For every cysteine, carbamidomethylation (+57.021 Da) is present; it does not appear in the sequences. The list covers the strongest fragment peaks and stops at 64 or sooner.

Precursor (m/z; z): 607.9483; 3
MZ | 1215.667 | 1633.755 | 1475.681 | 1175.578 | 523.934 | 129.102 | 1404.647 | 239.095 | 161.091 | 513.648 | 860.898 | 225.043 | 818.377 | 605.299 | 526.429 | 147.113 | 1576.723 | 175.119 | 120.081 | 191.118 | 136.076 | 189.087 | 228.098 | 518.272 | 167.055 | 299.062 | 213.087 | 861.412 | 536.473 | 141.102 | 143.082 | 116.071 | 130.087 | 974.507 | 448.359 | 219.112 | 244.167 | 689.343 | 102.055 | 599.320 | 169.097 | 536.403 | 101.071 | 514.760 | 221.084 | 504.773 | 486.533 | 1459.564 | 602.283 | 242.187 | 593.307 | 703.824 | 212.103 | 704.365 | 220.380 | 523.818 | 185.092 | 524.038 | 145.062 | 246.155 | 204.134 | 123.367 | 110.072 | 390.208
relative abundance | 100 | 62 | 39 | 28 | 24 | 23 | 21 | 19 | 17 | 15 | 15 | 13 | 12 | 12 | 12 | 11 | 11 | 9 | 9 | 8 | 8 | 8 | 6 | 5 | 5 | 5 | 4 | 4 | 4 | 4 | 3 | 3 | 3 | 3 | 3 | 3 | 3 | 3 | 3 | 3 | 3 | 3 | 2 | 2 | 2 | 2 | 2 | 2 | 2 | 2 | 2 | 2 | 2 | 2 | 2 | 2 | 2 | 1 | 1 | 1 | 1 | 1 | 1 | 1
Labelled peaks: 175.12: y_1 +R, 390.21: y_4 +AGS, 518.27: y_6 +GA, 605.30: y_7 +S, 704.37: y_8 +V, 1175.58: y_12, 1404.65: y_14 +ND, 1475.68: y_15 +A, 1576.72: y_16 +T, 1633.76: y_17 +G, 860.90: y_18^2 +S, 189.09: b_2 +TS, 228.10: b_3-18, 161.09: a_2, 602.28: p-17^3, 143.08: int. AA, 145.06: int. SG, 102.06: E immonium
Assignment: TSGTANDGREEVSGAAGSR - near certain
PTMs: none; Calculated monoisotopic mass: 1820.8249 Da; Matched intensity: 42%; Cleavages seen: 11 of 18; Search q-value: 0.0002; Source protein: Uncharacterized protein (Tb03.48O8.140, Q582X9); Neutral mass: 1820.823 Da

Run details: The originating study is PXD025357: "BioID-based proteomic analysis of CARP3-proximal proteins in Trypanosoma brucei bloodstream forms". Origin (species): Trypanosoma brucei. Sample conditions: material: cells; time: bloodstream form. Protein cleavage by trypsin. These spectra were measured on Q Exactive. The software merged each recognised isotope cluster into one peak at charge 1.